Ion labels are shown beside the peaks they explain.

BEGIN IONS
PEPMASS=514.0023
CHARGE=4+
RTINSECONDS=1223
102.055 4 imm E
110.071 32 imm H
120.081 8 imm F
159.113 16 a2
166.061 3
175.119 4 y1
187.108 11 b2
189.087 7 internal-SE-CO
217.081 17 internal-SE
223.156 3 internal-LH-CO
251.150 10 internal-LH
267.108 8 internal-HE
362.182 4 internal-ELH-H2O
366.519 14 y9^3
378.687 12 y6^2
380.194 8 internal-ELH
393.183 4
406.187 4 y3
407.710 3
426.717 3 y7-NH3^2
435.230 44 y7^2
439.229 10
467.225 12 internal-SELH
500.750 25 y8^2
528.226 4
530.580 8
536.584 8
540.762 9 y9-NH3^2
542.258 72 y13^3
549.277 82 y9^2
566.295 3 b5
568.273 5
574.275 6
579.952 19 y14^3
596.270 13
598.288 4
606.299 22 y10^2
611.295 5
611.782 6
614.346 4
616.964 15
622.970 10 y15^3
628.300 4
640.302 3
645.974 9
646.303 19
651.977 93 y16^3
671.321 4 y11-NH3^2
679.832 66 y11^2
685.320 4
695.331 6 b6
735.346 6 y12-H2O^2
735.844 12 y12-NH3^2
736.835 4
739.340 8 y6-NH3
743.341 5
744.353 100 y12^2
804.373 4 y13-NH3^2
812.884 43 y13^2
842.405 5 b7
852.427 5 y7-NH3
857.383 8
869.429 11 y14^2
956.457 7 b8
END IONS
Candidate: VSELHEFNPMLGHRGC[Propionamide]R (fair)

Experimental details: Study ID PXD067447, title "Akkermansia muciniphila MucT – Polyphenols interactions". Source organism: Akkermansia muciniphila ATCC BAA-835. For digestion, trypsin was used. Instrument and fragmentation method: Orbitrap Exploris 480, HCD.